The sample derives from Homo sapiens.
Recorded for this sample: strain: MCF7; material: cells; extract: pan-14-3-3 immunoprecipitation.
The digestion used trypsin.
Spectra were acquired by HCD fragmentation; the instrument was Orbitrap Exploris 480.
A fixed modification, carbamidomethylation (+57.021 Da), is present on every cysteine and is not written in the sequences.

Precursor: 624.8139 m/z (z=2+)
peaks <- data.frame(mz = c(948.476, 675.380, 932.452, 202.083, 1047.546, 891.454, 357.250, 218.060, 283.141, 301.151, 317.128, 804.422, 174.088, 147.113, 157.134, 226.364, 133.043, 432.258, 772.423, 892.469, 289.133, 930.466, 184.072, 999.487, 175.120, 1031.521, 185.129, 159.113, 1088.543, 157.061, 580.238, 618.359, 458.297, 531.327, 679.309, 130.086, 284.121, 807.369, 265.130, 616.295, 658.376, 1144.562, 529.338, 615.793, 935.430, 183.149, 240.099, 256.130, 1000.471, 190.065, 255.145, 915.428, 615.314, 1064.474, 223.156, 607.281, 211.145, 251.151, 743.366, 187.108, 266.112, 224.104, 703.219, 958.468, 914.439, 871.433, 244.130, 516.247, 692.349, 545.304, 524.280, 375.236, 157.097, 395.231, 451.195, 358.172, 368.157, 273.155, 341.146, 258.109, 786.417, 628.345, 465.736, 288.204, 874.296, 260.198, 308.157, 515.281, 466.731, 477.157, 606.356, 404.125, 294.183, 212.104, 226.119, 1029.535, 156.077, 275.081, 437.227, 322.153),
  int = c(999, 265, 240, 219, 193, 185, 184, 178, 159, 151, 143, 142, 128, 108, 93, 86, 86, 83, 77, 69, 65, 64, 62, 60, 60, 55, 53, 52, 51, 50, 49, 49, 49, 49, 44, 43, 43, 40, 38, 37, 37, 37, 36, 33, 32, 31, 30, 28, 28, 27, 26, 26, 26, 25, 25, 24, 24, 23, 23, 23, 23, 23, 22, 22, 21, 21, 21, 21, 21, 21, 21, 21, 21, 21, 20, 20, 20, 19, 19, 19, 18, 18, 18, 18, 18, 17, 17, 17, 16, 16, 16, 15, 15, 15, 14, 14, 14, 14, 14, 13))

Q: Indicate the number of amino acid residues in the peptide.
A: Peptide length = 13 residues.

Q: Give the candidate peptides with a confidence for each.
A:
1. NSVGSEGSVGSIR [very high]

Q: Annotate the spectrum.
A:
157.10  internal VG
159.11  internal SV-CO
174.09  a(2)+
175.12  y(1)+
184.07  b(2)-H2O+
187.11  internal SV
202.08  b(2)+
226.12  internal SVG-H2O
244.13  internal SVG
273.16  a(3)+
283.14  b(3)-H2O+
288.20  y(2)+
301.15  b(3)+
341.15  b(4)-NH3+
358.17  b(4)+
375.24  y(3)+
432.26  y(4)+
437.23  y(9)-H2O++
465.74  y(10)-H2O++
524.28  y(11)++
531.33  y(5)+
616.30  prec-NH3++
618.36  y(6)+
675.38  y(7)+
786.42  y(8)-H2O+
804.42  y(8)+
891.45  y(9)+
930.47  y(10)-H2O+
948.48  y(10)+
1029.54  y(11)-H2O+
1047.55  y(11)+
Probably mixed in: CGVCNEATPIK/2 at m/z 624.79, with y(1)+ 147.11, b(2)+ 218.06, y(2)+ 260.20, b(3)+ 317.13, y(3)+ 357.25, y(4)+ 458.30, b(4)+ 477.16, y(5)+ 529.34, y(6)+ 658.38, y(7)+ 772.42, y(8)+ 932.45, y(9)+ 1031.52, y(10)+ 1088.54